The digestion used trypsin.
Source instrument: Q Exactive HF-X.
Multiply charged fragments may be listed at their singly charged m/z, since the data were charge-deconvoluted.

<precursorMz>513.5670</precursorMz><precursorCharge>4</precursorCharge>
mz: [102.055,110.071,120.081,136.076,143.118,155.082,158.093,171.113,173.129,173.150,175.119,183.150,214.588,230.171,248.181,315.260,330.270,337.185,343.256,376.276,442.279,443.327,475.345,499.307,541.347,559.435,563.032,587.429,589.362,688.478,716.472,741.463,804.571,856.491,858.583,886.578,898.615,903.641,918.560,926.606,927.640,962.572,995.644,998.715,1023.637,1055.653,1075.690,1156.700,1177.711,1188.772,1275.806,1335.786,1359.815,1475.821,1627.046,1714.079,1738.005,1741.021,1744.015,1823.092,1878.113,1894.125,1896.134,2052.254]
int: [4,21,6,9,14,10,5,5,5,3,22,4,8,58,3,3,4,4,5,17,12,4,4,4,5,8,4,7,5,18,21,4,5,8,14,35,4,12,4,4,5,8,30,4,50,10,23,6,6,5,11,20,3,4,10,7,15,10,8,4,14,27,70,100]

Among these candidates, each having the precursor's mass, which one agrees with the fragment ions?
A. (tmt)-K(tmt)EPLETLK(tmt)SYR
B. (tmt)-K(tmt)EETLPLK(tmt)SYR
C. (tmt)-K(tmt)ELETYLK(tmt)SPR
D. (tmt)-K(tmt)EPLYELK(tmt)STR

Option A.

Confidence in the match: very high
Peak assignments:
m/z 102.055: imm(E)
m/z 136.076: imm(Y)
m/z 158.093: y1-NH3
m/z 175.119: y1
m/z 230.171: cleaved tag
m/z 559.435: a1
m/z 587.429: b1
m/z 688.478: a2
m/z 716.472: b2
m/z 898.615: a4
m/z 926.606: b4
m/z 1055.653: b5
m/z 1156.700: b6
m/z 1335.786: y9
m/z 1627.046: b8
m/z 1714.079: b9